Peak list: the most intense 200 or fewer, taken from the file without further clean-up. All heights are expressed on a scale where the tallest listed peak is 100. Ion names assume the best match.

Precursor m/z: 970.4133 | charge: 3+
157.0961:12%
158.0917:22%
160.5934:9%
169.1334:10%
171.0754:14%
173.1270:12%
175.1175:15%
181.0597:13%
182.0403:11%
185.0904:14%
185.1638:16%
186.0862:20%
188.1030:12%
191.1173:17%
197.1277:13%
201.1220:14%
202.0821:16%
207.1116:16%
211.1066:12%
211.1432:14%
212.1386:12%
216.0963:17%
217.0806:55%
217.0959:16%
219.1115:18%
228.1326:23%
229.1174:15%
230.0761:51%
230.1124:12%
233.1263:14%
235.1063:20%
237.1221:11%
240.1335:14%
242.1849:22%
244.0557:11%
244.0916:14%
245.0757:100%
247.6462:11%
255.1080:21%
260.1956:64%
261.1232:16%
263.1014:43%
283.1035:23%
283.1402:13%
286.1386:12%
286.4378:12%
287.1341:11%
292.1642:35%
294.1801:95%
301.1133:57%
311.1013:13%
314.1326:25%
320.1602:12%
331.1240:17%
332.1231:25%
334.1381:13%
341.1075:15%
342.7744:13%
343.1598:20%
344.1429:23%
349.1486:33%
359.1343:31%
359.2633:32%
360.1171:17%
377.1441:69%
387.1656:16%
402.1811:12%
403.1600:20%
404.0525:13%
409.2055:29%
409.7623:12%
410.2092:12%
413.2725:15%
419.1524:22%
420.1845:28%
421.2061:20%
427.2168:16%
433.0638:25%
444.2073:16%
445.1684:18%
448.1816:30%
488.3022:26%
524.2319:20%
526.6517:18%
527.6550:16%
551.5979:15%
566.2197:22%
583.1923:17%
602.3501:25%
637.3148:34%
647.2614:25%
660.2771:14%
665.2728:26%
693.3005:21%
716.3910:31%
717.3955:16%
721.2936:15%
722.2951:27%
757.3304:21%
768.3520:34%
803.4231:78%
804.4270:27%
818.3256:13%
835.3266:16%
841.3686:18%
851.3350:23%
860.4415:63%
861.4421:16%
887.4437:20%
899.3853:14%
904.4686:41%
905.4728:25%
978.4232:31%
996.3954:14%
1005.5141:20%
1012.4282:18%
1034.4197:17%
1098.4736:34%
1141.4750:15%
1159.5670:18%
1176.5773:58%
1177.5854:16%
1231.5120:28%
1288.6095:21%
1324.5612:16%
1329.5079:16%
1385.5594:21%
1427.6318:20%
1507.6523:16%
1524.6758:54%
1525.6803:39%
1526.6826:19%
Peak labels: 245.0757 b2; 294.1801 y2; 217.0806 a2; 1524.6758 y13; 1525.6803 y13 13C; 768.3520 y6; 637.3148 y5; 1098.4736 y9; 409.2055 y3; 722.2951 b6; 665.2728 b5; 314.1326 int(PSE); 647.2614 b5-H2O; 344.1429 int(LDD); 1385.5594 b11; 524.2319 y4; 1427.6318 y12; 421.2061 int(EYK); 1526.6826 y13 13C2; 331.1240 int(SNE); 427.2168 int(PSEL); 1324.5612 y22-NH3²⁺; 1507.6523 y13-NH3; 444.2073 int(ELSN); 410.2092 y3 13C
Peptide: DEYKEGYDTFHPSELSNEMLDDFK - 0.90
Mods: none; Formula: C128H181N29O47S; Precursor mass error: -7.0 ppm; Bond coverage: 11 of 23; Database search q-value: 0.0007; Source protein: Uncharacterized protein (Fjoh_1662, A5FJB9); Position in protein: 175-198; Taxon: Flavobacterium johnsoniae; Neutral mass: 2908.218 Da

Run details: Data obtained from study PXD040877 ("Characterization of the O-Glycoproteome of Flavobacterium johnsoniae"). The biological material was derived from Flavobacterium johnsoniae UW101. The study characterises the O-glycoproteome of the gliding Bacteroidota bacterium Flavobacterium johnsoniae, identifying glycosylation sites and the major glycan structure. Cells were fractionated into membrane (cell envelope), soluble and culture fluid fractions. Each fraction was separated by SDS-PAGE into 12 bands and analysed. Conditions of this sample: strain: UW101; material: soluble fraction; extract: SDS-PAGE gel bands, trypsin digest. Protease for the digest: trypsin. Analysis was carried out on Orbitrap Fusion Lumos.